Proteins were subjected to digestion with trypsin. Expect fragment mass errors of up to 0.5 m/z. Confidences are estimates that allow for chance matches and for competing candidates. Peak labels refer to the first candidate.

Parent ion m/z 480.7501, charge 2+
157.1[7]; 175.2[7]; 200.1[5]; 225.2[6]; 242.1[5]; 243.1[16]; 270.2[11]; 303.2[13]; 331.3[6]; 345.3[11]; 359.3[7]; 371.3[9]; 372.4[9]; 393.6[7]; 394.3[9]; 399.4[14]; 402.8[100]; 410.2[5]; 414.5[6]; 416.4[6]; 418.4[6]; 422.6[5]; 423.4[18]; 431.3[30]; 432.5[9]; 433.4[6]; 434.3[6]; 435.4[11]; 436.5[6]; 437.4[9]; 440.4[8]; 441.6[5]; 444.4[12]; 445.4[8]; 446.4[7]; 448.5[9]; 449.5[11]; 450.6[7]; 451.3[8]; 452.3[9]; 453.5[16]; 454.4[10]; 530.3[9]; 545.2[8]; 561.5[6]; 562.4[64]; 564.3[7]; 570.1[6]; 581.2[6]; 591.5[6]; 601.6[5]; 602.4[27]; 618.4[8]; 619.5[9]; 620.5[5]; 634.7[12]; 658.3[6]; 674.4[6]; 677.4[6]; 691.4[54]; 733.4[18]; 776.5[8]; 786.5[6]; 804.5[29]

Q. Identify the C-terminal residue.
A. R = arginine.

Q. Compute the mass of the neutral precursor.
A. 959.486 Da, calculated as (m/z − 1.00728) × 2.

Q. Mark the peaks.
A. 175.2: y1 +R, 303.2: y2 +Q, 431.3: y3 +Q, 562.4: y4 +M, 691.4: y5 +E, 804.5: y6 +L, 402.8: y6^2, 452.3: y7^2 +V, 270.2: b3 +GVL, 399.4: b4 +E, 530.3: b5 +M, 658.3: b6 +Q, 674.4: y5-NH3, 371.3: a4, 432.5: y3 isotope

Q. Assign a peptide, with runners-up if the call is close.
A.
- GVLEMQQR, probability 0.99